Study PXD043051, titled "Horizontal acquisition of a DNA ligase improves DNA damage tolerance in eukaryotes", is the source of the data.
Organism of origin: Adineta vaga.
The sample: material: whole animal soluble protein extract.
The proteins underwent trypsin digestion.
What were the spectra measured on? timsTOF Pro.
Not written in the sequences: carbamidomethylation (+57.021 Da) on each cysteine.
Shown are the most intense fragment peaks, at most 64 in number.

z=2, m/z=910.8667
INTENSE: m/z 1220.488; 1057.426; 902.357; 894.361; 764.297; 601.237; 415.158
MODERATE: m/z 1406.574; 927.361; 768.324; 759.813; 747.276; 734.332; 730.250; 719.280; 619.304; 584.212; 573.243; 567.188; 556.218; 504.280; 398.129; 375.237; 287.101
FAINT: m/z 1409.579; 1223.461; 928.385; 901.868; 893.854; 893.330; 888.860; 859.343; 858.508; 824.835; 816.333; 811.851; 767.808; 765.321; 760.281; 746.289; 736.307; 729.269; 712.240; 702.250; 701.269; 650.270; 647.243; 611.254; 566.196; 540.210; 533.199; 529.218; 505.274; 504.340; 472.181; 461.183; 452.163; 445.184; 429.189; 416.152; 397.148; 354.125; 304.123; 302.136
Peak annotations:
ion	m/z
y8	1057.426
y7	894.361
b5	601.237
y9	1220.488
b4	415.158
b6	764.297
precursor-NH3^2+	902.357
y6	734.332
b6-NH3	747.276
b5-NH3	584.212
y10	1406.574
a5	573.243
y3	375.237
y5	619.304
b7	927.361
y4	504.280
b3	287.101
b4-NH3	398.129
b6-H2O	746.289
precursor-H2O^2+	901.868
a6	736.307
b4-H2O	397.148
y12-NH3^2+	816.333
y12^2+	824.835
internal-NQW	429.189
y8^2+	529.218
y11^2+	767.808
Candidate: DGNQWYYCDDESIR - 99%
Modified residues: only the fixed ones
Molecular formula: C77H105N21O29S
Precursor mass error: +4.4 ppm
Intensity explained: 76%
Bond coverage: 10 of 13
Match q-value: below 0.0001
Precursor neutral mass: 1819.719 Da